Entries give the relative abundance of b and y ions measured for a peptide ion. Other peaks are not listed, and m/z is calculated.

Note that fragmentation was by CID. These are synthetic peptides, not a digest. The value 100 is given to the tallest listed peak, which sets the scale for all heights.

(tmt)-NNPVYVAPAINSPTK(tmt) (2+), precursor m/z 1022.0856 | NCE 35
mz: 1699.96, i: 2, ion: y14
mz: 1667.90, i: 1, ion: b14
mz: 1585.92, i: 11, ion: y13
mz: 1488.86, i: 2, ion: y12
mz: 1469.80, i: 3, ion: b12
mz: 1389.79, i: 17, ion: y11
mz: 1382.76, i: 4, ion: b11
mz: 1268.72, i: 10, ion: b10
mz: 1226.73, i: 21, ion: y10
mz: 1155.64, i: 7, ion: b9
mz: 1127.66, i: 67, ion: y9
mz: 1084.60, i: 1, ion: b8
mz: 1056.63, i: 100, ion: y8
mz: 987.55, i: 91, ion: b7
mz: 959.57, i: 10, ion: y7
mz: 916.51, i: 80, ion: b6
mz: 888.54, i: 17, ion: y6
mz: 817.44, i: 61, ion: b5
mz: 775.45, i: 32, ion: y5
mz: 661.41, i: 26, ion: y4
mz: 654.38, i: 31, ion: b4
mz: 574.38, i: 44, ion: y3
mz: 555.31, i: 15, ion: b3
mz: 477.32, i: 3, ion: y2
mz: 458.26, i: 41, ion: b2
mz: 376.28, i: 14, ion: y1
mz: 344.21, i: 13, ion: b1

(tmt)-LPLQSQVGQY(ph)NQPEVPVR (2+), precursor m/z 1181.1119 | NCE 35
mz: 1990.98, i: 35, ion: b15
mz: 1921.92, i: 23, ion: y16
mz: 1891.92, i: 18, ion: b14
mz: 1762.87, i: 1, ion: b13
mz: 1680.77, i: 35, ion: y14
mz: 1665.82, i: 48, ion: b12
mz: 1537.76, i: 10, ion: b11
mz: 1465.68, i: 34, ion: y12
mz: 1423.72, i: 8, ion: b10
mz: 1366.62, i: 100, ion: y11
mz: 1309.59, i: 1, ion: y10
mz: 1181.54, i: 1, ion: y9
mz: 1052.63, i: 15, ion: b8
mz: 1009.99, i: 37, ion: y17(2+)
mz: 995.61, i: 73, ion: b7
mz: 961.46, i: 7, ion: y16(2+)
mz: 938.51, i: 22, ion: y8
mz: 904.92, i: 2, ion: y15(2+)
mz: 896.54, i: 47, ion: b6
mz: 840.89, i: 2, ion: y14(2+)
mz: 824.46, i: 16, ion: y7
mz: 768.48, i: 16, ion: b5
mz: 733.35, i: 1, ion: y12(2+)
mz: 696.40, i: 94, ion: y6
mz: 681.45, i: 31, ion: b4
mz: 655.30, i: 1, ion: y10(2+)
mz: 599.35, i: 3, ion: y5
mz: 591.27, i: 2, ion: y9(2+)
mz: 553.39, i: 19, ion: b3
mz: 470.31, i: 36, ion: y4
mz: 440.31, i: 5, ion: b2
mz: 371.24, i: 27, ion: y3
mz: 343.25, i: 22, ion: b1

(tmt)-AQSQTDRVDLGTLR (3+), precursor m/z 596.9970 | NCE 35
mz: 1016.53, i: 1, ion: b7
mz: 929.55, i: 1, ion: y8
mz: 860.43, i: 18, ion: b6
mz: 807.94, i: 11, ion: b13(2+)
mz: 773.45, i: 7, ion: y7
mz: 751.39, i: 19, ion: b12(2+)
mz: 745.40, i: 5, ion: b5
mz: 744.89, i: 3, ion: y13(2+)
mz: 700.87, i: 10, ion: b11(2+)
mz: 680.86, i: 2, ion: y12(2+)
mz: 674.38, i: 8, ion: y6
mz: 672.36, i: 7, ion: b10(2+)
mz: 644.36, i: 5, ion: b4
mz: 615.82, i: 100, ion: b9(2+)
mz: 573.32, i: 6, ion: y10(2+)
mz: 559.36, i: 60, ion: y5
mz: 558.30, i: 4, ion: b8(2+)
mz: 522.79, i: 6, ion: y9(2+)
mz: 516.30, i: 11, ion: b3
mz: 508.77, i: 13, ion: b7(2+)
mz: 465.28, i: 36, ion: y8(2+)
mz: 446.27, i: 8, ion: y4
mz: 429.27, i: 5, ion: b2
mz: 301.21, i: 4, ion: b1
mz: 288.20, i: 2, ion: y2
mz: 175.12, i: 5, ion: y1

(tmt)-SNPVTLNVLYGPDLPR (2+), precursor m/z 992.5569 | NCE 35
mz: 1809.99, i: 7, ion: b15
mz: 1712.94, i: 17, ion: b14
mz: 1667.91, i: 26, ion: y15
mz: 1599.86, i: 78, ion: b13
mz: 1553.87, i: 100, ion: y14
mz: 1484.83, i: 17, ion: b12
mz: 1456.82, i: 9, ion: y13
mz: 1387.78, i: 20, ion: b11
mz: 1357.75, i: 57, ion: y12
mz: 1330.76, i: 46, ion: b10
mz: 1256.70, i: 30, ion: y11
mz: 1167.69, i: 59, ion: b9
mz: 1143.62, i: 52, ion: y10
mz: 1054.61, i: 46, ion: b8
mz: 1029.57, i: 20, ion: y9
mz: 955.54, i: 52, ion: b7
mz: 930.50, i: 43, ion: y8
mz: 841.50, i: 28, ion: b6
mz: 817.42, i: 39, ion: y7
mz: 777.44, i: 2, ion: y14(2+)
mz: 728.41, i: 26, ion: b5
mz: 654.36, i: 46, ion: y6
mz: 628.85, i: 7, ion: y11(2+)
mz: 627.37, i: 33, ion: b4
mz: 597.34, i: 9, ion: y5
mz: 572.31, i: 9, ion: y10(2+)
mz: 528.30, i: 20, ion: b3
mz: 500.28, i: 76, ion: y4
mz: 431.25, i: 46, ion: b2
mz: 385.26, i: 59, ion: y3
mz: 317.20, i: 9, ion: b1

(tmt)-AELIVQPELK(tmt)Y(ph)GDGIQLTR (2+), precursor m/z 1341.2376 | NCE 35
mz: 1995.06, i: 50, ion: b13
mz: 1926.99, i: 2, ion: y14
mz: 1880.03, i: 2, ion: b12
mz: 1823.01, i: 4, ion: b11
mz: 1798.93, i: 55, ion: y13
mz: 1701.88, i: 19, ion: y12
mz: 1579.98, i: 13, ion: b10
mz: 1572.83, i: 14, ion: y11
mz: 1459.75, i: 5, ion: y10
mz: 1254.18, i: 3, ion: b18(2+)
mz: 1222.72, i: 7, ion: b9
mz: 1203.66, i: 2, ion: b17(2+)
mz: 1191.14, i: 4, ion: y18(2+)
mz: 1147.12, i: 2, ion: b16(2+)
mz: 1126.62, i: 7, ion: y17(2+)
mz: 1109.64, i: 14, ion: b8
mz: 1102.49, i: 10, ion: y9
mz: 1083.09, i: 2, ion: b15(2+)
mz: 1013.53, i: 5, ion: y15(2+)
mz: 998.03, i: 4, ion: b13(2+)
mz: 980.60, i: 2, ion: b7
mz: 964.00, i: 2, ion: y14(2+)
mz: 940.52, i: 2, ion: b12(2+)
mz: 899.97, i: 5, ion: y13(2+)
mz: 883.55, i: 80, ion: b6
mz: 859.46, i: 7, ion: y8
mz: 802.44, i: 3, ion: y7
mz: 755.49, i: 49, ion: b5
mz: 687.41, i: 100, ion: y6
mz: 656.42, i: 47, ion: b4
mz: 630.39, i: 1, ion: y5
mz: 543.33, i: 36, ion: b3
mz: 517.31, i: 3, ion: y4
mz: 430.25, i: 23, ion: b2